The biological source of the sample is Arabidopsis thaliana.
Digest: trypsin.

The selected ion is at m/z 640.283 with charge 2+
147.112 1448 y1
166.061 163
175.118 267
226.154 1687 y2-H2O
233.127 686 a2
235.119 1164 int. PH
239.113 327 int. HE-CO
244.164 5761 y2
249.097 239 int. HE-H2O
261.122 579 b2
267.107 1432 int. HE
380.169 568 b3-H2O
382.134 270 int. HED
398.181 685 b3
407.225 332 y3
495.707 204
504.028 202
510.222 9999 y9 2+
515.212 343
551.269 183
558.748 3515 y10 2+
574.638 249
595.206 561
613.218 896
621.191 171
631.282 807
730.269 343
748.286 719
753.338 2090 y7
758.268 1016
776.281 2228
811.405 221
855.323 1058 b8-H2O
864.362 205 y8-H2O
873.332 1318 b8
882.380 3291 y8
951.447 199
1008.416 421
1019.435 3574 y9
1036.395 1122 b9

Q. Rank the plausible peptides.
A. YPHEDSGSYPK
Conf.: 99%

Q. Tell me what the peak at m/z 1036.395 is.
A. m/z 1036.395 is labelled b9, which refers to the first 9 residues (YPHEDSGSY), charge 1+.

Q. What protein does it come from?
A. (thale cress) hypothetical protein (AT9943_LOCUS18664, A0A7G2F6T4), residues 25 to 35; number of other genes with the same peptide: 4.

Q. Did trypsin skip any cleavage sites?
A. None.